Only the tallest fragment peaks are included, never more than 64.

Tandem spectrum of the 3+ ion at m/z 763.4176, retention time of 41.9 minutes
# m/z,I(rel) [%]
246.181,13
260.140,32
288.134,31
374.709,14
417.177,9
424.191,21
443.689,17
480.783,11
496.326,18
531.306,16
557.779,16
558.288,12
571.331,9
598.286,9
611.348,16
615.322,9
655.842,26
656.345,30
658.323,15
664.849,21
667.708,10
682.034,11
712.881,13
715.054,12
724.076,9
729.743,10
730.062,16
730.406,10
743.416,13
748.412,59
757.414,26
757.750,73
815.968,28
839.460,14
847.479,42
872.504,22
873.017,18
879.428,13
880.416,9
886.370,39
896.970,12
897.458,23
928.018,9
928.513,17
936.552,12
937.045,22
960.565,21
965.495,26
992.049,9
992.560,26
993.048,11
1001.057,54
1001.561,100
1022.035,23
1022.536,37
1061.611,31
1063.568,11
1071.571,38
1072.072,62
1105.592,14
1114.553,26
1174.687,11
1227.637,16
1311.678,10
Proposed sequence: TWEQLKQEALTLVHDHLVK
How sure: near certain, 99%
Alternative assignments: none found
Modifications: none
Molecular formula: C104H166N28O30
Theoretical neutral mass: 2287.2325 Da
Matched intensity: 82%
Cleavages seen: 14 of 18
Measured neutral mass: 2287.231 Da
Order not fixed by the main ion series: T1-W2, K6-A9
Peaks accounted for: y2 at 246.181, a2 at 260.140, b2 at 288.134, y6++ at 374.709, b3 at 417.177, y8++ at 480.783, y4 at 496.326, y9++ at 531.306, b9++ at 557.779, y5 at 611.348, b11-H2O++ at 655.842, b11-H2O++ isotope at 656.345, b5 at 658.323, b11++ at 664.849, y17+++ at 667.708, b12-NH3++ at 712.881, y6-H2O at 730.406, y13-NH3++ at 743.416, y6 at 748.412, prec-H2O+++ at 757.414, prec-NH3+++ at 757.750, y14++ at 815.968, b14++ at 839.460, y7 at 847.479, y15++ at 872.504, b15++ at 896.970, b7-NH3 at 897.458, y16-NH3++ at 928.018, y16-NH3++ isotope at 928.513, y16++ at 936.552, y16++ isotope at 937.045, y8 at 960.565, b16++ at 965.495, y17-H2O++ at 992.049, y17-NH3++ at 992.560, y17++ at 1001.057, y17++ isotope at 1001.561, b17++ at 1022.035, b17++ isotope at 1022.536, y9 at 1061.611, b18++ at 1071.571, b18++ isotope at 1072.072, b9 at 1114.553, y10 at 1174.687, b10 at 1227.637

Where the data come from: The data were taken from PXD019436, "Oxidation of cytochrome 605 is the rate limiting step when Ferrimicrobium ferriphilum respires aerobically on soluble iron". Source species: Ferrimicrobium acidiphilum DSM 19497. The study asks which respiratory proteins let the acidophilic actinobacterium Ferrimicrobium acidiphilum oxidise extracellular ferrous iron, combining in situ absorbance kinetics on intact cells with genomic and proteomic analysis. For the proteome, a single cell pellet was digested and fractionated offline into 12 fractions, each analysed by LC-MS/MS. Experimental condition: strain: DSM 19497; material: cells. Digestion enzyme: trypsin. Precursors were fragmented using HCD; instrument: Orbitrap Fusion.